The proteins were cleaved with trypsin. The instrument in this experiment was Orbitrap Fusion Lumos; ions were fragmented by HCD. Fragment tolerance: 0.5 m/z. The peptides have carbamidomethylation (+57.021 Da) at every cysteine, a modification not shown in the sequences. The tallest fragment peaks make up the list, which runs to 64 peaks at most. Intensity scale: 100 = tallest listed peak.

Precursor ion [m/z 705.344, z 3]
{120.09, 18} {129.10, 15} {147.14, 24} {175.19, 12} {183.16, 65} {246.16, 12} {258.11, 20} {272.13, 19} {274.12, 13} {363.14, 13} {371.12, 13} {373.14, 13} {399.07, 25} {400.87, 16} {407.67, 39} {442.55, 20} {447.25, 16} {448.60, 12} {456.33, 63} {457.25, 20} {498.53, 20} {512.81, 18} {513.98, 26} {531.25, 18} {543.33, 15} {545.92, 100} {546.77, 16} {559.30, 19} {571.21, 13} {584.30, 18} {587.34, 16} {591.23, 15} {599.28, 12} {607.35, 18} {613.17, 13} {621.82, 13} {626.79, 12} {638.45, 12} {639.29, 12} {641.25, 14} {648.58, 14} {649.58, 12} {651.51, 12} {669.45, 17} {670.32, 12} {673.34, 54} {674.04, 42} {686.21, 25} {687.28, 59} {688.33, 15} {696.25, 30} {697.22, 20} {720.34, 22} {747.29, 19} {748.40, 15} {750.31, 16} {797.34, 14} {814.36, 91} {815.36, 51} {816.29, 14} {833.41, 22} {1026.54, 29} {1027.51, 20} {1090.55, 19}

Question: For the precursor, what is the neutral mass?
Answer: (m/z − 1.00728) × 3 = 2113.010 Da.

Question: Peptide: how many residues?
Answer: 19 residues in total.

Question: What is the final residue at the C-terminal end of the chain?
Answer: Arginine, i.e. R.

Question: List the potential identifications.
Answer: GSHM(+15.99)GTVQPIPCLLSM(+15.99)PTR
Confidence: very high

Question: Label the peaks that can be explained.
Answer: 175.19 is y1, 373.14 is y3, 607.35 is y5, 720.34 is y6, 833.41 is y7, 1090.55 is y9, 545.92 is y9^2+, 587.34 is b6, 686.21 is b7, 814.36 is b8, 407.67 is b8^2+, 456.33 is b9^2+, 512.81 is b10^2+, 641.25 is b12^2+, 258.11 is y2-H2O, 797.34 is b8-NH3, 447.25 is b9-H2O^2+, 815.36 is b8 13C

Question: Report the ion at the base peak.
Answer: m/z: 545.92 | Ion: y9^2+ | Description: the last 9 residues (PCLLSMPTR), charge 2+

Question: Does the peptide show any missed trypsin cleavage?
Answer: No.

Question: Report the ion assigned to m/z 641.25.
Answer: The ion at m/z 641.25 is b12^2+, corresponding to the first 12 residues (GSHMGTVQPIPC), charge 2+.

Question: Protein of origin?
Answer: Constitutive coactivator of PPAR-gamma-like protein 1 (FAM120A, Q6A0A9), residues 518 to 536.